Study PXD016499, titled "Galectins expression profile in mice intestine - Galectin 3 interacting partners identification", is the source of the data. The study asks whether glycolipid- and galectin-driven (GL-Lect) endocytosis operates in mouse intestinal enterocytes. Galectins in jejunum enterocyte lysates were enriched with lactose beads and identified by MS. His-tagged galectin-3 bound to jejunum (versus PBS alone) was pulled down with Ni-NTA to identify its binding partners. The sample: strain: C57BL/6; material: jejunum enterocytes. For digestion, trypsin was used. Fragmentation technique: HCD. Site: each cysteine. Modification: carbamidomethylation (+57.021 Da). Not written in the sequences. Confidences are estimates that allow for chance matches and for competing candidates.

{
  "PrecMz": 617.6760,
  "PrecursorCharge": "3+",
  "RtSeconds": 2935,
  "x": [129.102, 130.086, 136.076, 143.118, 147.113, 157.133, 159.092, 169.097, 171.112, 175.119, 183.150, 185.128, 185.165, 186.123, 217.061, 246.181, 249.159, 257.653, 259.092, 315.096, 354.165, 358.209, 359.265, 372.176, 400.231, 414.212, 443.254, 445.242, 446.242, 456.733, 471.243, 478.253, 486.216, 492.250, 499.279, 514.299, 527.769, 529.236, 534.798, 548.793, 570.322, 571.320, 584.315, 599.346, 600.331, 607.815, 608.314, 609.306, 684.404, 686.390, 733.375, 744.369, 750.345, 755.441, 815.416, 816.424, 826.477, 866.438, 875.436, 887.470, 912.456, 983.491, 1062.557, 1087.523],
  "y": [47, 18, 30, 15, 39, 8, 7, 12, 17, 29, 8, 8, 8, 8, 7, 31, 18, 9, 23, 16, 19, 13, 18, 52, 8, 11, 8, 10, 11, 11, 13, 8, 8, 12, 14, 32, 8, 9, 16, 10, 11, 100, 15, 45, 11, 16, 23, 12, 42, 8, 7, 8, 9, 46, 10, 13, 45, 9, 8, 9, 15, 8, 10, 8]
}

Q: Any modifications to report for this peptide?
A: No.

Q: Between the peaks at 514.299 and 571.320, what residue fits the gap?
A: Gap of 57.021 observed, consistent with residue mass 57.021 for glycine (G).

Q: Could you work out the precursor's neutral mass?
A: Multiplying (m/z − 1.00728) by 3 gives a neutral mass of 1850.006 Da.

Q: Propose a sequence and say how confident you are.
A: YIHDKSPAIAALGPIER
Confidence: 0.99
Also possible: none in contention

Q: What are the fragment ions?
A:
- imm Y, 136.076
- y1, 175.119
- a2, 249.159
- y4(2+), 257.653
- b3, 414.212
- b8(2+), 456.733
- y4, 514.299
- b4, 529.236
- b10(2+), 548.793
- y5, 571.320
- b11(2+), 584.315
- y6, 684.404
- b6, 744.369
- y7, 755.441
- y8, 826.477
- b8, 912.456

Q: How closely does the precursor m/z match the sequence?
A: That is an error of +0.6 ppm, since the calculated m/z is 617.6756.